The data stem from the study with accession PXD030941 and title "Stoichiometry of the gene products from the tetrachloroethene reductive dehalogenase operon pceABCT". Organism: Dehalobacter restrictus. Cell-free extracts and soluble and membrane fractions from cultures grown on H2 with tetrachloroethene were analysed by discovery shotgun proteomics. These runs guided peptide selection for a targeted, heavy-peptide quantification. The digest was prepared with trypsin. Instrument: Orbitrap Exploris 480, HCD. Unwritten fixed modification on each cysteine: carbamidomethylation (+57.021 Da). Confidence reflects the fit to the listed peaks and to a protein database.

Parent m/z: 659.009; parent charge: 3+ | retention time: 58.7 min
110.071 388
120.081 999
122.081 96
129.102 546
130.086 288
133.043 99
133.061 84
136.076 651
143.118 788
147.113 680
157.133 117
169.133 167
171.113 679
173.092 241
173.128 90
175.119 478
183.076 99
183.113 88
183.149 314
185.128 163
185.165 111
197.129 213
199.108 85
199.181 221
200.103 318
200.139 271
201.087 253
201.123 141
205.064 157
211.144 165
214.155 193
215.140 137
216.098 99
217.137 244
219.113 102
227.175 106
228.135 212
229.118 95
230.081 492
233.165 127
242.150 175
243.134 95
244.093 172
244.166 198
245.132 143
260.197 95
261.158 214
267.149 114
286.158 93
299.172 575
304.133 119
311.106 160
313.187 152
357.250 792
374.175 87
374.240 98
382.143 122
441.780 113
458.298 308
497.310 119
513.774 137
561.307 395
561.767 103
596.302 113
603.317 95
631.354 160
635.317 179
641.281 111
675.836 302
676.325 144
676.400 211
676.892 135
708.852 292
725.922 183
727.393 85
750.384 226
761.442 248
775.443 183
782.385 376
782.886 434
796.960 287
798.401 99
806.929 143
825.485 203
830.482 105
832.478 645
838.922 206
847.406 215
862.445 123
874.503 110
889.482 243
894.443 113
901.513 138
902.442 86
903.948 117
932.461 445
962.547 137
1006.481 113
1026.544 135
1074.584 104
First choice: VAQLFFNEHGM[Oxidation]QVTPIK [very strong, 99%]
Modified residues: oxidation on M11
Intensity explained: 43%
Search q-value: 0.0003
Identified fragments:
- imm(H), 110.071
- imm(F), 120.081
- y1-H2O, 129.102
- y1-NH3, 130.086
- a2, 143.118
- y1, 147.113
- b2, 171.113
- y2, 260.197
- b3, 299.172
- int(AQL), 313.187
- y3, 357.250
- y4, 458.298
- y9²⁺, 513.774
- y11-CH4SO²⁺, 603.317
- y11²⁺, 635.317
- y12²⁺, 708.852
- y13-CH4SO²⁺, 750.384
- y13²⁺, 782.385
- y13²⁺+i, 782.886
- y14-CH4SO²⁺, 806.929
- y8-CH4SO, 825.485
- y14²⁺, 838.922
- y8, 889.482
- y15-NH3²⁺, 894.443
- b8-NH3, 932.461
- y9-CH4SO, 962.547
- y9, 1026.544